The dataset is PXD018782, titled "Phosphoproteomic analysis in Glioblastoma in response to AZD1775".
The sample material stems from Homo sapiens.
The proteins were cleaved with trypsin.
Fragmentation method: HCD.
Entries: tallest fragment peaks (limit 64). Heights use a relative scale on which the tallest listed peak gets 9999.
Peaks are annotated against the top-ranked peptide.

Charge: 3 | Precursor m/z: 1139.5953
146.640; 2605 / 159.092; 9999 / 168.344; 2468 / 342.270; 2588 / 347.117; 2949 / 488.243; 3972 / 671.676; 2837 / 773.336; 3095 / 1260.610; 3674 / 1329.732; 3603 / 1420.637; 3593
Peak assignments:
159.092  imm(W)
347.117  int C[Carbamidomethyl]W
1260.610  b10
1329.732  y12
1420.637  b11
Candidate sequences:
#1 [TMT6plex]-TDIC[Carbamidomethyl]QGALGDC[Carbamidomethyl]WLLAAIASLTLNEEILAR, probability 60%